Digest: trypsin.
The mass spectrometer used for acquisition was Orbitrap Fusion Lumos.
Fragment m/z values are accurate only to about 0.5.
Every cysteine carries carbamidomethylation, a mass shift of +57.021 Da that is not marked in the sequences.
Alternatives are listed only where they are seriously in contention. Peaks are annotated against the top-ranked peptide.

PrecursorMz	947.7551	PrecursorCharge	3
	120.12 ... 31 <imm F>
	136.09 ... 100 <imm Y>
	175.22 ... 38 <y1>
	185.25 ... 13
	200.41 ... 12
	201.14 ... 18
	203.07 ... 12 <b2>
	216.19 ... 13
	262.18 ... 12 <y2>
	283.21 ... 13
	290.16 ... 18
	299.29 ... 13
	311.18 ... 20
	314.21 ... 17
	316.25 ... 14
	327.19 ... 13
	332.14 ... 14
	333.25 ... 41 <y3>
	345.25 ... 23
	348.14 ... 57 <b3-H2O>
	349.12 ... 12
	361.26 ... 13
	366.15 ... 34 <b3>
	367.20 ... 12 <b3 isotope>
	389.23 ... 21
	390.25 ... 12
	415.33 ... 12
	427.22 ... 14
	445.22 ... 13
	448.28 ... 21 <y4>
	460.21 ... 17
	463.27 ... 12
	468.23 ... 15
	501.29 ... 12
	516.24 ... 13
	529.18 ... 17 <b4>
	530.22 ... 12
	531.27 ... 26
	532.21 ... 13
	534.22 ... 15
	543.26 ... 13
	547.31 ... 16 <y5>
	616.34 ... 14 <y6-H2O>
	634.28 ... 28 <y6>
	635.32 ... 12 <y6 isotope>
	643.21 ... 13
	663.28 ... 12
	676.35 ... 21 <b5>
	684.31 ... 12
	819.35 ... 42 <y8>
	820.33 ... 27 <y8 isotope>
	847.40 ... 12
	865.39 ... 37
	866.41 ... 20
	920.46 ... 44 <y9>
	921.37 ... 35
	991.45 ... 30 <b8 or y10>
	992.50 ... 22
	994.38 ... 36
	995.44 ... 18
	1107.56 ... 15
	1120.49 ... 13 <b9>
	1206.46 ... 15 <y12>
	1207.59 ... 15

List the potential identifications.
DSYYFISDEMAEALSQATGQSVDASR - 99%

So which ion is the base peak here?
It is imm Y at m/z 136.09: the immonium ion of tyrosine.

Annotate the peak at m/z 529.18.
m/z 529.18, ion b4, the first 4 residues (DSYY), charge 1+.

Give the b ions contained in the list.
b2, b3, b4, b5 and b9.

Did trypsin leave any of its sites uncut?
No site was missed.